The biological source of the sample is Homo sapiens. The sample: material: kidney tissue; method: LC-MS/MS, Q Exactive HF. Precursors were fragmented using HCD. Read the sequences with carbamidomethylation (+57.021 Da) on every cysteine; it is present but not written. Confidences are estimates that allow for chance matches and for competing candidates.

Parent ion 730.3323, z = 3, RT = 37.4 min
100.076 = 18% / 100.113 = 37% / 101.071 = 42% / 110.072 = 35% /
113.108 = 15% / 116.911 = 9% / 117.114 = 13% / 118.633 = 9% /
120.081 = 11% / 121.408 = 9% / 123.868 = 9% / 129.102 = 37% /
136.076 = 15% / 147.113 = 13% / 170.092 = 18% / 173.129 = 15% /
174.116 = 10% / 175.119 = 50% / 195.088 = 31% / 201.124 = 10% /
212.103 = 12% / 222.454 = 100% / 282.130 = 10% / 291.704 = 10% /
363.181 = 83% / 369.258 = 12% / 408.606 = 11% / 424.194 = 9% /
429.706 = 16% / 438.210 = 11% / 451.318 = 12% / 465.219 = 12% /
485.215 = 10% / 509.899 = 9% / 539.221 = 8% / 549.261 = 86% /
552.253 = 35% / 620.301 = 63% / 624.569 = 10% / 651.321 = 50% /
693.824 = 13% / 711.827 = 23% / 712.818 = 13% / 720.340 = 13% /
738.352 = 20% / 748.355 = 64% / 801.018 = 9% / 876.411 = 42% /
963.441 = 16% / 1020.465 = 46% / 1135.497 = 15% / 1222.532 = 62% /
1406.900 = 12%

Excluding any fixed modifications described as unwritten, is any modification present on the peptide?
Yes: deamidation on N11.

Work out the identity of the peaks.
175.12 → y1
363.18 → y3
549.26 → y4
620.30 → y5
748.36 → y6
876.41 → y7
963.44 → y8
1020.47 → y9
1135.50 → y10
1222.53 → y11
438.21 → b4
552.25 → b5
651.32 → b6
738.35 → b7
720.34 → b7-H2O
465.22 → internal VHNN
101.07 → immonium Q
110.07 → immonium H

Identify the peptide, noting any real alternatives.
SVHNNVSTQSN(deam)GSQQAWGMR [near certain, 99%]

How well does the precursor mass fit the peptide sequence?
Expected m/z 730.3311; deviation +1.6 ppm.

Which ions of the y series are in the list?
y1, y3, y4, y5, y6, y7, y8, y9, y10 and y11.

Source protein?
Band 4.1-like protein 5 (EPB41L5, Q9HCM4), residues 393 to 412.

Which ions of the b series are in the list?
b4, b5, b6 and b7.